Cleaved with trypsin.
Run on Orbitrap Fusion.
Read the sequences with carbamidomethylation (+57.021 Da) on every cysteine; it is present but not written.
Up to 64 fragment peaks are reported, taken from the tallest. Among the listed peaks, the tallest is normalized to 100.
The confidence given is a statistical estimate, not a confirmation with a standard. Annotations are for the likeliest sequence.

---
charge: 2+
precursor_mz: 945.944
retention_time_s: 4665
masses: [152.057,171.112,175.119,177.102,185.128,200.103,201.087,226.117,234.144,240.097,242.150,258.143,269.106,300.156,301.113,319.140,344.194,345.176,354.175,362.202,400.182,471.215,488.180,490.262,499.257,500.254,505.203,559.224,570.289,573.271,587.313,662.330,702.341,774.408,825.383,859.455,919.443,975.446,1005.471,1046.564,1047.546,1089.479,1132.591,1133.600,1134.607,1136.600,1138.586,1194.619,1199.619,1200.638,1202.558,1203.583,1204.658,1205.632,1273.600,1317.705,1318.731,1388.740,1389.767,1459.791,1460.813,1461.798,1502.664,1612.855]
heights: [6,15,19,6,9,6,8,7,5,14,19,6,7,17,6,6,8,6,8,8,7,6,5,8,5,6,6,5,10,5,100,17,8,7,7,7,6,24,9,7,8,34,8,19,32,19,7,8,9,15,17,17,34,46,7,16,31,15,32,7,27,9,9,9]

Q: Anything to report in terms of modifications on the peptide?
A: Modifications to report: none.

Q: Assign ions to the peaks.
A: b2+ (185.128) | y2+ (234.144) | b3+ (242.150) | DAL internal (300.156) | NDA internal (301.113) | GFN internal (319.140) | y3-H2O+ (344.194) | y3-NH3+ (345.176) | PQQ internal (354.175) | y3+ (362.202) | y4+ (490.262) | y5-NH3+ (570.289) | y5+ (587.313) | y6+ (702.341) | y15++ (825.383) | y9+ (975.446) | y10+ (1089.479) | y11+ (1202.558) | y12+ (1273.600) | y14+ (1502.664)

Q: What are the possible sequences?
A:
- LAGFNDALNGTDDPQQSK (confident)

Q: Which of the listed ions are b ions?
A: b2 and b3.

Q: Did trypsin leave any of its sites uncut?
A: Missed sites: 0.

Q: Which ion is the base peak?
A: The annotation at m/z 587.313 is y5+, which stands for the last 5 residues (PQQSK), charge 1+.

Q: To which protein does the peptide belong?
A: Transcriptional regulator, LacI family (SPOA0336, Q5LKP5, Ruegeria pomeroyi), residues 202 to 219.